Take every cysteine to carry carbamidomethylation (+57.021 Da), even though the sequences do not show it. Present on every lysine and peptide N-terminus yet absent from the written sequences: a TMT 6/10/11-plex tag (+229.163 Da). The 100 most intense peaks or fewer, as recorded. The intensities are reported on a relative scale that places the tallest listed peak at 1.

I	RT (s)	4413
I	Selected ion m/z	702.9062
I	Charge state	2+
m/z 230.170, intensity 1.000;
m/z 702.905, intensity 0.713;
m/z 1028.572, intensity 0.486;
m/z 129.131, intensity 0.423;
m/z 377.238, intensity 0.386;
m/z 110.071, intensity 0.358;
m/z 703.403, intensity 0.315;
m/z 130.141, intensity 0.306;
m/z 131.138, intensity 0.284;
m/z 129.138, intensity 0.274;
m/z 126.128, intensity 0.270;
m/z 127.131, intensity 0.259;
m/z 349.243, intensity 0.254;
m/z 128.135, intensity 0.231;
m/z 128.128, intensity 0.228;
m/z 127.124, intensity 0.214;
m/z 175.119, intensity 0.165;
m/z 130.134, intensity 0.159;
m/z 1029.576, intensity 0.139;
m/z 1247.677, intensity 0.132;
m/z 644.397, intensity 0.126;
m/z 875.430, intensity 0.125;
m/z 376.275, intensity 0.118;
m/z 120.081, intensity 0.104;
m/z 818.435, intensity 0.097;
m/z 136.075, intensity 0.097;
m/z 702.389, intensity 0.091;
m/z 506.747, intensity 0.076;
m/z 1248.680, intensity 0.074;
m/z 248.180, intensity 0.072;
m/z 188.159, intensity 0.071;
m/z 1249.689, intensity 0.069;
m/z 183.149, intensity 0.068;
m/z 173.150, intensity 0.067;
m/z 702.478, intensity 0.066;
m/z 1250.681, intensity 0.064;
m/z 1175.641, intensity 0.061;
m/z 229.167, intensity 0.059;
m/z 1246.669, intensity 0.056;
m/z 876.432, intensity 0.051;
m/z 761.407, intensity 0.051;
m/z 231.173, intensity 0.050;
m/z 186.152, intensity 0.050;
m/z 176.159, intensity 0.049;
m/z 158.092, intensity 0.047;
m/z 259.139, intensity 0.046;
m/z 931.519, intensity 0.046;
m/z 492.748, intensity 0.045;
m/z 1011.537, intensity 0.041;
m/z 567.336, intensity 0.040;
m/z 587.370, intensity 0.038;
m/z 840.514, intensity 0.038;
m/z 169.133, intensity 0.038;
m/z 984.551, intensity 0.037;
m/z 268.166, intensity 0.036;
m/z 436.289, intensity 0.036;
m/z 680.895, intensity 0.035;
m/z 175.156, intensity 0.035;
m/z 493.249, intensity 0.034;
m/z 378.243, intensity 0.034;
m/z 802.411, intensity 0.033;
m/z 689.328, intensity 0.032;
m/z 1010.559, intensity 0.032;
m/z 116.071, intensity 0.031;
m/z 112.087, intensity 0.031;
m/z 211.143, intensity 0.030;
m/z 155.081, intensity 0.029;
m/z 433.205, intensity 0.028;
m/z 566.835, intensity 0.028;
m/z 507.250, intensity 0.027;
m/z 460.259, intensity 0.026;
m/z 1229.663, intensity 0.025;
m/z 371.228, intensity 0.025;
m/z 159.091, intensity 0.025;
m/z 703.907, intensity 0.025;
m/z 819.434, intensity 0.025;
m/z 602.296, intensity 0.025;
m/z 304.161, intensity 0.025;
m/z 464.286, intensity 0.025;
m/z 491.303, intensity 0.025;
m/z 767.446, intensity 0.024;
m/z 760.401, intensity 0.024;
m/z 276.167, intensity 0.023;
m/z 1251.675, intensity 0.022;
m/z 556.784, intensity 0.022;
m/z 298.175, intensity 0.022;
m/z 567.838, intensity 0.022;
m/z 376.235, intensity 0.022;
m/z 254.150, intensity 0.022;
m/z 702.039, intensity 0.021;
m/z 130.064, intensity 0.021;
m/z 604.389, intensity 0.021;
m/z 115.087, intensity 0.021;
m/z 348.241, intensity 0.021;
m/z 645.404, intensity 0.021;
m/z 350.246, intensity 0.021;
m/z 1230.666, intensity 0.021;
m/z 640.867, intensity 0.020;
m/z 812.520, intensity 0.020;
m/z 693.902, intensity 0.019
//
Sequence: FPLGPVTSTTR (confidence 99%)
Modified residues: only the fixed ones
Elemental formula: C61[13C]4H106N15[15N]O18
Theoretical neutral mass: 1403.7976 Da
Precursor error: +0.2 ppm
Explained intensity: 71%
Cleavages seen: 7 of 10
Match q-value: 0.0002
Protein: Alpha-1B-glycoprotein (A1BG, Q2KJF1)
Residues: 81-91
Identified fragments:
- 175.12: y1
- 276.17: y2
- 761.41: y7
- 818.44: y8
- 931.52: y9
- 1028.57: y10
- 377.24: b1
- 587.37: b3
- 644.40: b4
- 840.51: b6
- 158.09: y1-NH3
- 259.14: y2-NH3
- 1010.56: y10-H2O
- 1011.54: y10-NH3
- 349.24: a1
- 812.52: a6
- 693.90: precursor-H2O²⁺
- 702.91: precursor²⁺
- 254.15: int(GPV)
- 268.17: int(PLG)
- 298.18: int(PVT)
- 464.29: int(PLGPV)
- 112.09: Imm-R-NH3
- 120.08: Imm-F
- 230.17: cleaved tag
- 126.13: tag reporter
- 127.12: tag reporter
- 127.13: tag reporter
- 128.13: tag reporter
- 128.14: tag reporter
- 129.13: tag reporter
- 129.14: tag reporter
- 130.13: tag reporter
- 130.14: tag reporter
- 131.14: tag reporter
- 231.17: cleaved tag iso1
- 350.25: a1 iso1
- 378.24: b1 iso1
- 645.40: b4 iso1
- 703.40: precursor²⁺ iso1
- 703.91: precursor²⁺ iso2
- 819.43: y8 iso1
- 1029.58: y10 iso1

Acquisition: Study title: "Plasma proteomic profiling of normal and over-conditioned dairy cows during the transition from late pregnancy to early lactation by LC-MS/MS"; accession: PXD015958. Origin (species): Bos taurus. Sample details: strain: Holstein; material: blood plasma. Digestion of the proteins employed trypsin. Mass spectrometer: Q Exactive Plus.